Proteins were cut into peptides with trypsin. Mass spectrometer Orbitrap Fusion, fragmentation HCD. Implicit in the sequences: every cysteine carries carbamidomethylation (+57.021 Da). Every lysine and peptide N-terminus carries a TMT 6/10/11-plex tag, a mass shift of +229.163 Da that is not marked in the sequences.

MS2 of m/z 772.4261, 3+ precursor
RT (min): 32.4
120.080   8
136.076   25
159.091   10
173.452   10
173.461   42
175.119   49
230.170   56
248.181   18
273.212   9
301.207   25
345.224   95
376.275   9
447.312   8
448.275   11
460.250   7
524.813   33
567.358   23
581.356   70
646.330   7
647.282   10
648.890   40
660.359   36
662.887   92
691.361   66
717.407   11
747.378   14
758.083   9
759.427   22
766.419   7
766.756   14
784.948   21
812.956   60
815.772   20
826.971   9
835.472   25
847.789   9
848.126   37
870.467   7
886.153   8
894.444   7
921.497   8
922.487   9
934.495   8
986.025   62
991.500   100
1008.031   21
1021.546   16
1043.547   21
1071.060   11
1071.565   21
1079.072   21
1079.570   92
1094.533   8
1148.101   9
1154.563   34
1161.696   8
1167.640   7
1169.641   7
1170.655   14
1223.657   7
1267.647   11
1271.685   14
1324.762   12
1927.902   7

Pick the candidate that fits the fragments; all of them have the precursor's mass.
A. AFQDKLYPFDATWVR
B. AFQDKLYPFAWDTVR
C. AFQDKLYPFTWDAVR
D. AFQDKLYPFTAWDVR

Best fit: C
b and y ion matches: 21 for A, 21 for B, 25 for C and 23 for D.

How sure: firm, 99%
Peaks accounted for: 991.50 is y_8 | 345.22 is y_3 | 662.89 is b_7²⁺ | 581.36 is b_6²⁺ | 691.36 is b_4 | 986.03 is b_12²⁺ | 812.96 is y_11²⁺ | 230.17 is cleaved tag | 175.12 is y_1 | 1154.56 is y_9 | 524.81 is b_5²⁺ | 136.08 is imm. Y | 301.21 is b_1 | 835.47 is b_10²⁺ | 1008.03 is y_14²⁺ | 784.95 is b_9²⁺ | 1021.55 is b_13²⁺ | 766.76 is parent-NH3³⁺ | 747.38 is y_6 | 1324.76 is b_7 | 1267.65 is y_10 | 448.28 is b_2 | 159.09 is imm. W | 647.28 is internal-PFTWD | 273.21 is a_1 | 120.08 is imm. F | 934.50 is y_13²⁺ | 1161.70 is b_6 | 870.47 is y_12²⁺ | 766.42 is parent-H2O³⁺ | 646.33 is y_5 | 460.25 is y_4 | 894.44 is y_7